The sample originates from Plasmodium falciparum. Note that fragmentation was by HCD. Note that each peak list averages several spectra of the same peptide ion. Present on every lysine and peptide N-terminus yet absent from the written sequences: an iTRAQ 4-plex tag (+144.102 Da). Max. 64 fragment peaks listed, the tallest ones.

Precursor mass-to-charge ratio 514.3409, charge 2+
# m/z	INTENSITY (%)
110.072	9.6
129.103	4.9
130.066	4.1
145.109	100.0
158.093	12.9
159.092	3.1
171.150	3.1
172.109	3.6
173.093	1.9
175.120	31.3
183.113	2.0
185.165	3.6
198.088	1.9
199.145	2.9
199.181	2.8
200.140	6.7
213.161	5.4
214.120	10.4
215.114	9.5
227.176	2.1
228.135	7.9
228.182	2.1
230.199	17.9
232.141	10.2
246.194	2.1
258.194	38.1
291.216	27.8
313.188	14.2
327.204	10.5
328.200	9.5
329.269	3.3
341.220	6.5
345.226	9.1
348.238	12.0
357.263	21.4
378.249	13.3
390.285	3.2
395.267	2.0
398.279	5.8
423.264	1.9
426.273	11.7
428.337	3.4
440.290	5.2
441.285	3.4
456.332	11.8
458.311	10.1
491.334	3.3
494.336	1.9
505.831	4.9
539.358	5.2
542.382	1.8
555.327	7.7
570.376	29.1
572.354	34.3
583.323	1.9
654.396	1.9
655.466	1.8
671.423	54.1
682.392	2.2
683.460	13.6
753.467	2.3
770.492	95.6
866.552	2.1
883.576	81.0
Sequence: IVVNLLGR
Est. probability: 99%
Competing matches: none in contention
Calculated mass: 1026.6671 Da; Matched intensity: 75%; Bonds covered: 7 of 7
Marked peaks: 145.109: cleaved tag, 158.093: y1-NH3, 171.150: int. VV-CO, 175.120: y1, 199.145: int. VV, 199.181: int. LL-CO, 200.140: int. NL-CO, 214.120: int. VN, 215.114: y2-NH3, 227.176: int. LL, 228.135: int. NL, 230.199: a1, 232.141: y2, 258.194: b1, 313.188: int. VVN, 327.204: int. VNL, 328.200: y3-NH3, 329.269: a2, 341.220: int. NLL, 345.226: y3, 357.263: b2, 426.273: int. VVNL, 428.337: a3, 440.290: int. VNLL, 441.285: y4-NH3, 456.332: b3, 458.311: y4, 505.831: prec-NH3++, 542.382: a4, 555.327: y5-NH3, 570.376: b4, 572.354: y5, 654.396: y6-NH3, 655.466: a5, 671.423: y6, 683.460: b5, 753.467: y7-NH3, 770.492: y7